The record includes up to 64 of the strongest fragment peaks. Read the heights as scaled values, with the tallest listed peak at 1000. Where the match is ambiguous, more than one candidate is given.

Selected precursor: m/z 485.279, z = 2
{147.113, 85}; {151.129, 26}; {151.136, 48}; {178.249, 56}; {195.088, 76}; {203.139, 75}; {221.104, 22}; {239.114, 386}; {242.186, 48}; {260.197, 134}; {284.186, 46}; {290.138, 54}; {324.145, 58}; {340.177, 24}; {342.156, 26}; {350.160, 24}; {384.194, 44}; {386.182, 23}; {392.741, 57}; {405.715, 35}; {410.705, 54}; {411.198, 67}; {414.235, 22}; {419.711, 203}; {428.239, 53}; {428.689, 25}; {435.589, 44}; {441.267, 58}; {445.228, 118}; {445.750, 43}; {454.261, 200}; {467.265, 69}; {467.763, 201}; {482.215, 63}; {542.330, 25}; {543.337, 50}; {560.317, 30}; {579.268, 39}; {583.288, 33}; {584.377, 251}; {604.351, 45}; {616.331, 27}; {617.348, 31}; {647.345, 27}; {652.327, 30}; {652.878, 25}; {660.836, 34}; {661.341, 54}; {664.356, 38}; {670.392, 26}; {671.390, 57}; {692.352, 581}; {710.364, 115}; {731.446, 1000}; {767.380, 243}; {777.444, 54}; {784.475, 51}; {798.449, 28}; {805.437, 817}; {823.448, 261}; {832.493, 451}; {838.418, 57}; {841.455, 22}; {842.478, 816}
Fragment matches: y1 147.113, y2 260.197, y6 584.377, y7 731.446, y8 832.493, b2 239.114, b3 386.182, b7 710.364, b8 823.448, y2-H2O 242.186, b2-H2O 221.104, b5-H2O 482.215, b6-H2O 579.268, b6-H2O 2+ 290.138, b7-H2O 692.352, b8-H2O 805.437
Proposed sequence: HTFGGPLLK, probability 0.99
Mods: none; Elemental formula: C46H72N12O11; Explained intensity: 55%; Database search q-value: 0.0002; Protein: Zinc finger protein 385A (ZNF385A, Q96PM9); Residues: 60-68; Taxon: Homo sapiens; Neutral mass: 968.543 Da; Residues whose order the peaks leave open: G4-L7

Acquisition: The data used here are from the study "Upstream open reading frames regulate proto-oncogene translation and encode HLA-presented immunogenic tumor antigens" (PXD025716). The specimen is from Homo sapiens. Sample details: material: CD34-enriched hematopoietic progenitor cells from mobilized blood; clinical group: benign (no hematological malignancy); extract: HLA class I peptides (W6/32 immunoaffinity); method: nano-LC-MS/MS, Orbitrap Fusion Lumos, CID, positive. Note that the peptides were measured with no protease digestion. How were the ions fragmented? By CID.